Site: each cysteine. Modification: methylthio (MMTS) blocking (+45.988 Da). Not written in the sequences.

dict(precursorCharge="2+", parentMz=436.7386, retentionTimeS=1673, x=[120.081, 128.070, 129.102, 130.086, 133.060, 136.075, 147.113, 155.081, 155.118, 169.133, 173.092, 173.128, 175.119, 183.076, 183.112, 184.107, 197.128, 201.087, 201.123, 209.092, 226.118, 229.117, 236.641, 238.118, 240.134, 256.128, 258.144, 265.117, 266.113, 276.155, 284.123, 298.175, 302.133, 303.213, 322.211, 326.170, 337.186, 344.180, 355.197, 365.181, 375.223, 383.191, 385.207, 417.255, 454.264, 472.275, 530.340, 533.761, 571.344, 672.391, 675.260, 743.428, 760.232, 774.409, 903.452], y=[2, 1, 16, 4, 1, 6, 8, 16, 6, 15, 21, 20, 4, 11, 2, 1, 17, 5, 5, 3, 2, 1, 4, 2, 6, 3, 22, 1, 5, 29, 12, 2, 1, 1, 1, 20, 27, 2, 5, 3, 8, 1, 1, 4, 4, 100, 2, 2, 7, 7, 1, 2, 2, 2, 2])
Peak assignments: 147.113 [y1 +K], 276.155 [y2 +E], 375.223 [y3 +V], 472.275 [y4 +P], 236.641 [y4²⁺], 571.344 [y5 +V], 672.391 [y6 +T], 743.428 [y7 +A], 201.087 [b2 +EA], 302.133 [b3 +T], 129.102 [y1-H2O], 130.086 [y1-NH3], 258.144 [y2-H2O], 454.264 [y4-H2O], 183.076 [b2-H2O], 284.123 [b3-H2O], 383.191 [b4-H2O], 173.092 [a2], 169.133 [int VP-CO], 173.128 [int TV-CO], 183.112 [int TV-H2O], 197.128 [int VP], 201.123 [int TV], 229.117 [int VE], 298.175 [int TVP], 326.170 [int PVE]
ID: EATVPVEK
Reliability: 0.99
Mods: none
Calculated mass: 871.4651 Da
Error: -2.8 ppm
Intensity explained: 75%
Cleavages seen: 7 of 7
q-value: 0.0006
Observed mass: 871.463 Da
Order not fixed by the main ion series: none
Probable second peptide in the scan: NKYEDEINKR (3+), giving 175.119 [y1], 303.213 [y2], 417.255 [y3], 530.340 [y4], 774.409 [y6], 903.452 [y7]

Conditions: Taxonomy: Marchantia polymorpha. Digestion was done with trypsin. The mass spectrometer used was Orbitrap Exploris 480, with HCD as the fragmentation method.